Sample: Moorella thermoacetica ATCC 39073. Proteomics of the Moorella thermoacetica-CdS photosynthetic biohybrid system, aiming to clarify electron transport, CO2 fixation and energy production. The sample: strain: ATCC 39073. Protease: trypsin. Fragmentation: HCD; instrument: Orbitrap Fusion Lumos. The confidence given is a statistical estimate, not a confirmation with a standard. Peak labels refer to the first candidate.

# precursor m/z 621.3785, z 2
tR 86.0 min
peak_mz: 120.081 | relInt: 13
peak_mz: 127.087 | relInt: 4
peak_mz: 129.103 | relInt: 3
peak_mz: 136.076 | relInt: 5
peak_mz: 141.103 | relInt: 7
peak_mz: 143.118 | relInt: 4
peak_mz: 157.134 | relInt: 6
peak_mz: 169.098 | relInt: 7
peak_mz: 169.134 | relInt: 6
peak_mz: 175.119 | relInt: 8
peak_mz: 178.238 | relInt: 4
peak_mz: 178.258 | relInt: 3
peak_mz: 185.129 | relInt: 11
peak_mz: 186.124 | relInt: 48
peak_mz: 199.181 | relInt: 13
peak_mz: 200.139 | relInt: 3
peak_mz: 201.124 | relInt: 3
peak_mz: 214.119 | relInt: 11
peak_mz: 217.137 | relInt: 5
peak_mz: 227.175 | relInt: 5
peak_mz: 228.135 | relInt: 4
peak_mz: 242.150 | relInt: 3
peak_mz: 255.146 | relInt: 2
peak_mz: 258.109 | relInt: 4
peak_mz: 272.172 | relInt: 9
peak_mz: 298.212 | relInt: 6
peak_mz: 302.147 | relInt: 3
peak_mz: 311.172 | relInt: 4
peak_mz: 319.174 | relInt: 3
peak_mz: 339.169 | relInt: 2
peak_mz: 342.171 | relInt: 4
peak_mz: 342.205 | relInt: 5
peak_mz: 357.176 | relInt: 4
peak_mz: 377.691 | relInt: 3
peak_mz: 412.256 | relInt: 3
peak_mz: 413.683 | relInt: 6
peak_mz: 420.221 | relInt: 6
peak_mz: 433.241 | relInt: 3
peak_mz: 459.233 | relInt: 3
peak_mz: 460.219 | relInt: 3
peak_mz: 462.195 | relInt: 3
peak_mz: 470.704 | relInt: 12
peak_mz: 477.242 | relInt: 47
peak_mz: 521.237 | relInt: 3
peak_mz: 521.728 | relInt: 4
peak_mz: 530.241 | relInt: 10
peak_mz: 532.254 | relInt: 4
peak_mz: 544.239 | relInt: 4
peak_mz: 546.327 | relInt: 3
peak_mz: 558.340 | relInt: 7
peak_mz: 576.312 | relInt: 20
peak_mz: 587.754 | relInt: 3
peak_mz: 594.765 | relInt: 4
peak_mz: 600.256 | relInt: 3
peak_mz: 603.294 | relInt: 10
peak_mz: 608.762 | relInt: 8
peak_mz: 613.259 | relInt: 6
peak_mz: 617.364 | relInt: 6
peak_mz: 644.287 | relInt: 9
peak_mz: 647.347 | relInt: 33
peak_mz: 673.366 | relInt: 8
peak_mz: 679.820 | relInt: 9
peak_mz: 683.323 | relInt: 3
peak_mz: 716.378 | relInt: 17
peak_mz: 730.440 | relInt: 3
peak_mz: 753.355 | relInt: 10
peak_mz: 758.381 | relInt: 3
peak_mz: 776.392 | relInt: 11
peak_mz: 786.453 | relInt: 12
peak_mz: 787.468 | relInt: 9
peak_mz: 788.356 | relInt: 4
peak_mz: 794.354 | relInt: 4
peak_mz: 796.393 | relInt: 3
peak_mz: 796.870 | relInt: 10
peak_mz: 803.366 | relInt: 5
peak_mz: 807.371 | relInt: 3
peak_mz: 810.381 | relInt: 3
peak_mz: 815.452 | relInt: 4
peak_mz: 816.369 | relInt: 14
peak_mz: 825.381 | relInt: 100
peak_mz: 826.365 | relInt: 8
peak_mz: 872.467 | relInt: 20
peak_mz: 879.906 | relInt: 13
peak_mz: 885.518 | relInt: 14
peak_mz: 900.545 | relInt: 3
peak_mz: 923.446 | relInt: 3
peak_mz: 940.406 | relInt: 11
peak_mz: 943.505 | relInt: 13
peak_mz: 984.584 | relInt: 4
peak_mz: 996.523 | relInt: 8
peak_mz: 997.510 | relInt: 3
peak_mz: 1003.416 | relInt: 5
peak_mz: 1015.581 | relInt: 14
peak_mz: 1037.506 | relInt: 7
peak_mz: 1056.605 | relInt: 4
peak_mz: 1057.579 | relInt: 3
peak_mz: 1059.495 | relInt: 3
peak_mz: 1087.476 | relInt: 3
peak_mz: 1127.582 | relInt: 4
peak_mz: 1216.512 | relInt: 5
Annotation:
- y5, 433.241
- y6, 546.327
- y7, 617.364
- y8, 730.440
- y9, 787.468
- y10, 900.545
- y11, 1015.581
- b2, 227.175
- b3, 342.205
- y1-H2O, 129.103
- y2-H2O, 200.139
- y2-NH3, 201.124
- a2, 199.181
What it could be:
1) LIDLGIALGSAAK, probability 90%
Modifications: none
Elemental formula: C56H100N14O17
Calculated mass: 1240.7391 Da
Explained intensity: 9%
Backbone bonds with an ion: 7 of 12
Organism: Moorella thermoacetica
Observed mass: 1240.742 Da
Order not shown by the fragments: G9-K13
Probably mixed in: LALAGVLAMEPR/2 at m/z 620.86, with y1 175.119, b2 185.129, y2 272.172, b3 298.212, y4 532.254, y5 603.294, y6 716.378, y8 872.467, y9 943.505